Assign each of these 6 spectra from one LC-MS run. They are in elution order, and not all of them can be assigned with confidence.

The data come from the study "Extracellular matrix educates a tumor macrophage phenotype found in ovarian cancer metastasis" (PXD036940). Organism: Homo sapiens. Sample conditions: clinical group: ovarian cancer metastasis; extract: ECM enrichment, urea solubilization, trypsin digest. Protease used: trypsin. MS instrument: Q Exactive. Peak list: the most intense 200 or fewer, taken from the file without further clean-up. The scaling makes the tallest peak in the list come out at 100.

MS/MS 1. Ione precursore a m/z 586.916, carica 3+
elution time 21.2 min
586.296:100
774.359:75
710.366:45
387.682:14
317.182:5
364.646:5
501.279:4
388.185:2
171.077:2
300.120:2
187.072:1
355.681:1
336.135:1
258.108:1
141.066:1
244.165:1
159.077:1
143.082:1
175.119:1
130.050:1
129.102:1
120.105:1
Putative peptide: GEP[Oxidation]GSP[Oxidation]GENGAP[Oxidation]GQM[Oxidation]GPR
Probability correct: 25%
Other candidates: GEP[Oxidation]GSP[Oxidation]GENGAP[Oxidation]GQMGP[Oxidation]R (confidence 10%)
Ion assignments for the first candidate:
143.082 → int. P[Oxidation]G-28
159.077 → a2
171.077 → int. P[Oxidation]G
175.119 → y1
187.072 → b2
258.108 → int. P[Oxidation]GS
300.120 → b3
355.681 → y7-64^2+
387.682 → y7^2+
388.185 → y7^2+ iso1
774.359 → y7

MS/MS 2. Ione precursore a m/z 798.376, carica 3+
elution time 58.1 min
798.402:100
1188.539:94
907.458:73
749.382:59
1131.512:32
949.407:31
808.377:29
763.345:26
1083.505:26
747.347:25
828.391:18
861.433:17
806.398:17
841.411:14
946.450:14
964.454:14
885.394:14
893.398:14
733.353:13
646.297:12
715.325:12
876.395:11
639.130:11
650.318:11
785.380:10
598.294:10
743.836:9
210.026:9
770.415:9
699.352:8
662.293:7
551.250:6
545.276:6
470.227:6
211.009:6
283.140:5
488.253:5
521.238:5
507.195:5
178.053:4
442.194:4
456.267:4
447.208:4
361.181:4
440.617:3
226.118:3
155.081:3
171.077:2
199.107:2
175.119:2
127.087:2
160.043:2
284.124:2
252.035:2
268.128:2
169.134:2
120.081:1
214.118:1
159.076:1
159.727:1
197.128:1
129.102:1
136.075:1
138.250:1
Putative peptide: TGP[Oxidation]P[Oxidation]GPP[Oxidation]GVVGP[Oxidation]QGPTGETGPMGER
Probability correct: 70%
Ion assignments:
127.087 → int. GP-28
155.081 → int. GP
159.076 → b2
171.077 → int. GP[Oxidation]
175.119 → y1
199.107 → int. PT
268.128 → int. P[Oxidation]GP
283.140 → int. QGP
284.124 → int. GP[Oxidation]P[Oxidation]
361.181 → y3
442.194 → b5
521.238 → b6-18
551.250 → int. P[Oxidation]P[Oxidation]GPP[Oxidation]G
646.297 → y6
715.325 → y14^2+
743.836 → y15^2+
747.347 → y7
808.377 → b9
876.395 → y8
907.458 → b10
946.450 → b11-18
1131.512 → y11
1188.539 → y12

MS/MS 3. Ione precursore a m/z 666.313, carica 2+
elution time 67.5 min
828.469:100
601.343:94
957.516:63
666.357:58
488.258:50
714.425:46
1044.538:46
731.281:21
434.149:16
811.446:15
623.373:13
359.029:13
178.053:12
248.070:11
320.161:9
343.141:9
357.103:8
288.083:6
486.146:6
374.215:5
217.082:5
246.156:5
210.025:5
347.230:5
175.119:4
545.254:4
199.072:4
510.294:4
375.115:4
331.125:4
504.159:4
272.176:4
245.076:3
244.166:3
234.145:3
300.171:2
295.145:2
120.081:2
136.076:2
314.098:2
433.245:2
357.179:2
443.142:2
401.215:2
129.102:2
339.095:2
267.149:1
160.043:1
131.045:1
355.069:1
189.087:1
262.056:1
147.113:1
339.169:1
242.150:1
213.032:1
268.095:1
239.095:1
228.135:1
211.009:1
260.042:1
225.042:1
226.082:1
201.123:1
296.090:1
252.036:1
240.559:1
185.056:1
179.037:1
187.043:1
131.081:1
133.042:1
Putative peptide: [Carbamyl]-DESENLLNQAR
Probability correct: 85%
Ion assignments:
131.045 → a1
175.119 → y1
189.087 → int. ES-28
199.072 → int. ES-18
217.082 → int. ES
228.135 → int. NL
246.156 → y2
288.083 → b2
331.125 → int. SEN
339.169 → int. ENL-18
357.103 → b3-18
357.179 → int. ENL
374.215 → y3
375.115 → b3
486.146 → b4-18
488.258 → y4
504.159 → b4
601.343 → y5
714.425 → y6
731.281 → b6
811.446 → y7-17
828.469 → y7
957.516 → y8
1044.538 → y9

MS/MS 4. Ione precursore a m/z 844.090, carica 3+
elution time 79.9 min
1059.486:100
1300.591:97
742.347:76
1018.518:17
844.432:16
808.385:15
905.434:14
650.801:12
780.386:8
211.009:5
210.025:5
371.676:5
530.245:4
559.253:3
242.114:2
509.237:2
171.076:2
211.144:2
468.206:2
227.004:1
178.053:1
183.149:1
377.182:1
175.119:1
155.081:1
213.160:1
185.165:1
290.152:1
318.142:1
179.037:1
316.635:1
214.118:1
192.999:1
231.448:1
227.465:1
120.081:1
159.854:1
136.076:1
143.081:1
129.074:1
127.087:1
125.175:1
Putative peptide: IVPLP[Oxidation]GPP[Oxidation]GAEGLPGSP[Oxidation]GFP[Oxidation]GPQGDR
Probability correct: 30%
Ion assignments:
120.081 → Imm-F
127.087 → int. GP-28
143.081 → int. P[Oxidation]G-28
155.081 → int. GP
171.076 → int. P[Oxidation]G
175.119 → y1
183.149 → int. PL-28
185.165 → a2
211.144 → int. PL
213.160 → b2
242.114 → int. P[Oxidation]GA
318.142 → int. P[Oxidation]GF
371.676 → y7^2+
468.206 → int. PP[Oxidation]GAE
509.237 → int. P[Oxidation]GPP[Oxidation]GA
530.245 → y10^2+
559.253 → int. PGSP[Oxidation]GF
650.801 → y13^2+
742.347 → y7
1059.486 → y10
1300.591 → y13

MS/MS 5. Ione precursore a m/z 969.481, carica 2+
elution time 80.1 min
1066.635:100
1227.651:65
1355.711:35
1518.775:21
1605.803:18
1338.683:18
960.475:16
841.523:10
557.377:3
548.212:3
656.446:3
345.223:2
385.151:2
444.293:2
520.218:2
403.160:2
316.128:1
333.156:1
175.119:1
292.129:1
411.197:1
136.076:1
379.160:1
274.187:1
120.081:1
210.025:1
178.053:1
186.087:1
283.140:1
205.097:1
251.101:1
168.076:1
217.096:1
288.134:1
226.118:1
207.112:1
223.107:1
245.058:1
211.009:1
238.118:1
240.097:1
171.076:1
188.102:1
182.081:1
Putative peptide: QGFSYQC[Carbamidomethyl]PQ[Deamidated]GQVIVAVR
Probability correct: 65%
Other candidates: QGFSYQ[Deamidated]C[Carbamidomethyl]PQGQVIVAVR (confidence 35%)
Ion assignments for the first candidate:
120.081 → Imm-F
136.076 → Imm-Y
168.076 → b2-18
175.119 → y1
186.087 → b2
205.097 → int. GF
223.107 → int. SY-28
251.101 → int. SY
274.187 → y2
292.129 → int. YQ
316.128 → b3-17
333.156 → b3
345.223 → y3
379.160 → int. SYQ
403.160 → b4-17
444.293 → y4
557.377 → y5
656.446 → y6
841.523 → y8
960.475 → p-18^2+
1227.651 → y11
1338.683 → y12-17
1355.711 → y12
1518.775 → y13
1605.803 → y14

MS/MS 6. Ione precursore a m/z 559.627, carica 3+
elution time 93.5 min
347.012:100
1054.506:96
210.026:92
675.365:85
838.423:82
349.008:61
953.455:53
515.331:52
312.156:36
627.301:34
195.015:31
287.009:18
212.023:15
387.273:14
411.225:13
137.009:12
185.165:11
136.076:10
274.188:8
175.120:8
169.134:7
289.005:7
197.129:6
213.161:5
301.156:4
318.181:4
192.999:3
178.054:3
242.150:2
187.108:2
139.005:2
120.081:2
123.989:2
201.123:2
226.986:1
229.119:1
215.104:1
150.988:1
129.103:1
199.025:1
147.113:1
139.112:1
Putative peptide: VLPVN[Deamidated]VTDYC[Carbamidomethyl]QLVR
Probability correct: 90%
Ion assignments:
136.076 → Imm-Y
169.134 → int. PV-28
175.120 → y1
185.165 → a2
187.108 → int. VN[Deamidated]-28
197.129 → int. PV
201.123 → int. VT
213.161 → b2
215.104 → int. VN[Deamidated]
242.150 → int. QL
274.188 → y2
312.156 → int. PVN[Deamidated]
387.273 → y3
411.225 → int. PVN[Deamidated]V
515.331 → y4
627.301 → int. PVN[Deamidated]VTD
675.365 → y5
838.423 → y6
953.455 → y7
1054.506 → y8